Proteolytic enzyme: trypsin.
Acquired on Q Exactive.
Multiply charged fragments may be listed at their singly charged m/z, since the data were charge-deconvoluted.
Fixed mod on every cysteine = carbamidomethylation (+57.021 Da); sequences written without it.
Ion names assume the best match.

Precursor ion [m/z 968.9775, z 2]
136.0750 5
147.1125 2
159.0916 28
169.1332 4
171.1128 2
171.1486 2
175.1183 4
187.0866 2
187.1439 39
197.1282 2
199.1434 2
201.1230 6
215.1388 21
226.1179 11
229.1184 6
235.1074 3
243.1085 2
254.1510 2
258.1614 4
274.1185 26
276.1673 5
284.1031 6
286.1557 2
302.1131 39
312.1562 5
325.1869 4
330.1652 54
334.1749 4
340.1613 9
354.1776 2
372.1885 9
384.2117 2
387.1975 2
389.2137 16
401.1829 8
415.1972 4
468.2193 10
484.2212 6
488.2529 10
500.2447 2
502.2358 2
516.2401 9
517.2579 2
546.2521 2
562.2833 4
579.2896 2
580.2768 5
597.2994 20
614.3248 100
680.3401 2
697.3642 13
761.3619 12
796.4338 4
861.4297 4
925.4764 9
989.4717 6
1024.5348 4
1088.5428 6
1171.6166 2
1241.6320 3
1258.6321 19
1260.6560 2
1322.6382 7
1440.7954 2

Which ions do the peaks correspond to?
147.1125 (y1 +K), 389.2137 (y3 +NQ), 614.3248 (y5 +PQ), 761.3619 (y6 +M(ox)), 989.4717 (y8 +EV), 1088.5428 (y9 +V), 1322.6382 (y11 +SF), 215.1388 (b2 +TI), 330.1652 (b3 +D), 516.2401 (b4 +W), 372.1885 (y3-NH3), 500.2447 (y4-NH3), 697.3642 (y6-CH4SO), 796.4338 (y7-CH4SO), 925.4764 (y8-CH4SO), 1024.5348 (y9-CH4SO), 1171.6166 (y10-CH4SO), 197.1282 (b2-H2O), 312.1562 (b3-H2O), 597.2994 (b5-H2O), 187.1439 (a2), 488.2529 (a4), 201.1230 (internal ID-CO), 226.1179 (internal PQ), 229.1184 (internal ID), 235.1074 (internal SF), 243.1085 (internal QN), 258.1614 (internal WV-CO), 274.1185 (internal DW-CO), 286.1557 (internal WV), 302.1131 (internal DW), 334.1749 (internal VSF), 340.1613 (internal PQN), 401.1829 (internal DWV), 415.1972 (internal IDW), 468.2193 (internal PQNQ), 159.0916 (Imm-W)

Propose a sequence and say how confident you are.
TIDWVSFVEVM(ox)PQNQK (99%)

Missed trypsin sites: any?
None were missed.